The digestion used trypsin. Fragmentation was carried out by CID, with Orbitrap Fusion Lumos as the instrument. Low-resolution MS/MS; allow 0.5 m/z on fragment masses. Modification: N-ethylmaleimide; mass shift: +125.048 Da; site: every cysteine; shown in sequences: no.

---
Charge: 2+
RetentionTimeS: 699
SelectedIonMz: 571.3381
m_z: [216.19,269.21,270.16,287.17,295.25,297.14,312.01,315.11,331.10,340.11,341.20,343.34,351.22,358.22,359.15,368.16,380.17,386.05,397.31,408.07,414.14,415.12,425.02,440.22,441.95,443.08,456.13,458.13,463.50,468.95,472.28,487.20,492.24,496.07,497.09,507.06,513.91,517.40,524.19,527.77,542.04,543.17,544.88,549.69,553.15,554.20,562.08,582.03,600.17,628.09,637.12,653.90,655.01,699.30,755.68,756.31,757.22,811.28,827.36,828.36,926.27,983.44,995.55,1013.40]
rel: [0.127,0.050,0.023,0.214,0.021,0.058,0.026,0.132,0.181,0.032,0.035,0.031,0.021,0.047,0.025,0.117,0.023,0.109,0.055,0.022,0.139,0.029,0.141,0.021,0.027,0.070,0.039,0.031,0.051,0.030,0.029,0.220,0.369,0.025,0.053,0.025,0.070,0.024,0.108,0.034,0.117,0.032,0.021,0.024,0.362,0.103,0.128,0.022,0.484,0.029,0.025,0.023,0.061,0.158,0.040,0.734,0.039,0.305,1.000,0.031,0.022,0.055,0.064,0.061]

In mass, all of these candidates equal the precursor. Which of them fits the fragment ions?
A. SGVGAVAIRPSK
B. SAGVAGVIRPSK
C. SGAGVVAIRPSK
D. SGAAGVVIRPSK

Candidate B, SAGVAGVIRPSK. Matching the b and y ions to the spectrum gives 9 for A, 20 for B, 12 for C and 14 for D.

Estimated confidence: almost certain, 99%
Assigned peaks: {"y3": 331.10, "y4": 487.20, "y5": 600.17, "y6": 699.30, "y7": 756.31, "y8": 827.36, "y8(2+)": 414.14, "y10": 983.44, "y10(2+)": 492.24, "b3": 216.19, "b4": 315.11, "b5": 386.05, "b6": 443.08, "b7": 542.04, "b9": 811.28, "b11": 995.55, "b4-H2O": 297.14, "b5-H2O": 368.16, "b6-H2O": 425.02, "b7-H2O": 524.19, "a4": 287.17, "p-H2O(2+)": 562.08, "b7 iso1": 543.17, "y7 iso1": 757.22, "y8 iso1": 828.36}